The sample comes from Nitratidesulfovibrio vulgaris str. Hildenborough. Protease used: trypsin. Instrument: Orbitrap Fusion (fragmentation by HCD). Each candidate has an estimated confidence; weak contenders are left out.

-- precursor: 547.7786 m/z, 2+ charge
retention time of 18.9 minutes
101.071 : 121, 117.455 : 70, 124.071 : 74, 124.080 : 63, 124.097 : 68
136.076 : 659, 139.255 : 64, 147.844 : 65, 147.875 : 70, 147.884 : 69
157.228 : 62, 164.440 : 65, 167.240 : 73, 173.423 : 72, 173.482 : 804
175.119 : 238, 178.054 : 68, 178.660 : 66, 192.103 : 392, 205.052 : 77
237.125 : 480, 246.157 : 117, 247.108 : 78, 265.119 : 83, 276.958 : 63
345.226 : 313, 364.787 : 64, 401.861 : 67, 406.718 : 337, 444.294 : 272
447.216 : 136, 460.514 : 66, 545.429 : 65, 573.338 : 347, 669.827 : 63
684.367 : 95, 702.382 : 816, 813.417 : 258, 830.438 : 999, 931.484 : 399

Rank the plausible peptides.
YTQEEVVAR (almost certain, 99%)

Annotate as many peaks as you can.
{"175.119": "y1", "246.157": "y2", "345.226": "y3", "444.294": "y4", "573.338": "y5", "702.382": "y6", "830.438": "y7", "931.484": "y8", "265.119": "b2", "684.367": "y6-H2O", "813.417": "y7-NH3", "406.718": "y7-H2O²⁺", "247.108": "b2-H2O", "237.125": "a2", "101.071": "Imm-Q", "136.076": "Imm-Y"}

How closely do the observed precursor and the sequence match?
The m/z calculates to 547.7775, so the error is +2.1 ppm.